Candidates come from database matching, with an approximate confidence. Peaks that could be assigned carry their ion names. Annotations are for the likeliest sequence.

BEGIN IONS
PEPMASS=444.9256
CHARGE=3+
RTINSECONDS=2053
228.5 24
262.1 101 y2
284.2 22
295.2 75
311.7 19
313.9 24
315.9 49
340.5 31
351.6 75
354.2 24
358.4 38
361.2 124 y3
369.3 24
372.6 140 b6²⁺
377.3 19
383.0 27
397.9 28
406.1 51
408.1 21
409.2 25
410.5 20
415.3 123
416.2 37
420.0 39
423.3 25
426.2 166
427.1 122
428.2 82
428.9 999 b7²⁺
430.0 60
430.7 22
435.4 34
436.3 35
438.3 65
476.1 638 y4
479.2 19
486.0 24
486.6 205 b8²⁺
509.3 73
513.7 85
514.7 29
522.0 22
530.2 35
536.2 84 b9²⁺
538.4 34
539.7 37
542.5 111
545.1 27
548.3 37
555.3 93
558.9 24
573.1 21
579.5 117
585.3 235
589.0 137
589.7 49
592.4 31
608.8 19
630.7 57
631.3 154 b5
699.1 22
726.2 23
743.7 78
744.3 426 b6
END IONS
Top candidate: M(ox)KLIELIDVSR
How sure: almost certain
Modifications: oxidation on M1; Formula: C58H105N15O18S; Precursor error: +5.0 ppm; Share of listed intensity explained: 50%; Cleavages seen: 5 of 10; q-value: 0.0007; Taxon: Trichococcus patagoniensis; Stretches of unproven order: M1-E5, S10-R11

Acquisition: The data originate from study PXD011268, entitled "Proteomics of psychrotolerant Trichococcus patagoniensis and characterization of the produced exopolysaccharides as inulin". The biological material was derived from Trichococcus patagoniensis. The sample: strain: DSM 18806T; material: cells; treatment: growth at 0 °C; extract: French press lysate, in-gel tryptic digest; fraction: gel slice d. Peptides were produced with trypsin as the protease. Note that the data were acquired on LTQ Orbitrap with CID fragmentation. Fragment m/z values are accurate only to about 0.5.